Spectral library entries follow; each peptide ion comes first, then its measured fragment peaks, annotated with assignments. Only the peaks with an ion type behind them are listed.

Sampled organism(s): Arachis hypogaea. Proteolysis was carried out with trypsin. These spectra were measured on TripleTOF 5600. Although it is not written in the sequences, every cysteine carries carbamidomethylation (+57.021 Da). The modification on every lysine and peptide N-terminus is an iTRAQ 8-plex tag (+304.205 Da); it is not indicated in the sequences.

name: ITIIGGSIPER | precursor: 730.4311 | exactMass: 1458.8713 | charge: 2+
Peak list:
175.116, 41 y1+
305.210, 39 tag ion
384.184, 34 y3-NH3+
390.298, 23 a1+
401.221, 21 y3+
418.293, 100 b1+
501.329, 25 b2-H2O+
519.336, 21 b2+
614.405, 18 b3-H2O+
632.415, 23 b3+
715.364, 54 y7+
745.516, 23 b4+
828.462, 46 y8+
941.530, 21 y9+
1042.594, 99 y10+
//
Probability correct: 99%

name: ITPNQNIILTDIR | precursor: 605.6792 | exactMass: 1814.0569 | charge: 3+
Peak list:
158.094, 18 y1-NH3+
175.117, 27 y1+
288.205, 100 y2+
305.211, 27 tag ion
390.307, 9 a1+
418.296, 52 b1+
501.335, 41 b2-H2O+
504.281, 9 y4+
519.341, 55 b2+
617.354, 22 y5+
712.416, 7 b4-H2O+
730.439, 46 b4+
858.483, 8 b5+
957.587, 10 y8+
972.557, 8 b6+
//
Probability correct: 99%

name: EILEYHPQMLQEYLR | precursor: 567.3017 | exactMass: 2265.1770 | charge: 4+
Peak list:
110.072, 83 H immonium
136.077, 64 Y immonium
158.090, 33 y1-NH3+
175.121, 39 y1+
434.249, 100 b1+
580.310, 67 y4+
657.862, 20 b8++
691.333, 27 y5-NH3+
723.376, 26 b9++
789.475, 26 b4+
952.507, 20 y7+
1177.609, 45 y9+
1186.619, 17 b7+
//
Probability correct: 99%

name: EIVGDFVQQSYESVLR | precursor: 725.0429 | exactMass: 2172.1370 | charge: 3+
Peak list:
136.075, 48 Y immonium
175.116, 20 y1+
288.203, 20 y2+
305.214, 32 tag ion
406.262, 20 a1+
434.256, 43 b1+
474.295, 30 y4+
547.333, 63 b2+
603.344, 32 y5+
646.409, 29 b3+
818.448, 100 b5+
853.442, 57 y7+
964.476, 15 y8-NH3+
965.526, 24 b6+
981.492, 42 y8+
1064.581, 30 b7+
1092.515, 14 y9-NH3+
1109.564, 17 y9+
//
Probability correct: 99%

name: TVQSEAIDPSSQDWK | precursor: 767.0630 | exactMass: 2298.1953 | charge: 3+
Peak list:
157.098, 25 internal-PS-CO
167.082, 20 internal-PS-H2O
185.091, 37 internal-PS
213.088, 22 internal-DP
288.120, 19 internal-SEA
305.210, 18 tag ion
406.264, 64 b1+
451.315, 86 y1+
487.311, 28 b2-H2O+
505.319, 63 b2+
576.295, 14 y7++
633.379, 76 b3+
637.388, 100 y2+
720.426, 20 b4+
752.433, 39 y3+
831.447, 19 b5-H2O+
849.462, 74 b5+
863.461, 19 y4-NH3+
880.473, 14 y4+
920.503, 68 b6+
967.503, 31 y5+
1033.582, 36 b7+
1054.530, 19 y6+
1148.613, 64 b8+
1151.605, 30 y7+
1266.605, 21 y8+
//
Probability correct: 99%